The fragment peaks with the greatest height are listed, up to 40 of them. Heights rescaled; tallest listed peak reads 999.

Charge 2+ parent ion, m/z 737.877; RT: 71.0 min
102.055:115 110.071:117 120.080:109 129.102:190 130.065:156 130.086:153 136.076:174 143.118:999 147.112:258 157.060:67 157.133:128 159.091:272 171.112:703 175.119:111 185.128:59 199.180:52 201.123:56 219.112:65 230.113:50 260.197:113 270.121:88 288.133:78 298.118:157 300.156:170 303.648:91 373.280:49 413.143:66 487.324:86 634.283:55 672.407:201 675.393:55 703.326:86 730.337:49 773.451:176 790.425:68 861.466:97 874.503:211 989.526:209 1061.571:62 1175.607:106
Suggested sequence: AVEWDTTGQNLIK
ID confidence: 99%
Modifications: none
Bond coverage: 10 of 12
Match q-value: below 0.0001
Protein match: TBC1 domain family member 31 (TBC1D31, Q96DN5)
Taxon: Homo sapiens
Precursor neutral mass: 1473.739 Da
Order taken from the database: A1-V2, G8-Q9
Ion assignments: y(1) 147.11, y(2) 260.20, y(3) 373.28, y(4) 487.32, y(6) 672.41, y(7) 773.45, y(8) 874.50, y(9) 989.53, y(10) 1175.61, b(2) 171.11, b(3) 300.16, y(1)-H2O 129.10, y(1)-NH3 130.09, a(2) 143.12, imm. E 102.06, imm. W 159.09

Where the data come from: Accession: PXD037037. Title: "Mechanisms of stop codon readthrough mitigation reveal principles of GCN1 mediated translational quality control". Organisms in this study: Caenorhabditis elegans and Homo sapiens. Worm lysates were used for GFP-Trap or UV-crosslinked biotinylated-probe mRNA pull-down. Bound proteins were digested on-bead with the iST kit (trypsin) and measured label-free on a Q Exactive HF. Digestion enzyme: trypsin. MS2 spectra: HCD, acquired on Q Exactive HF.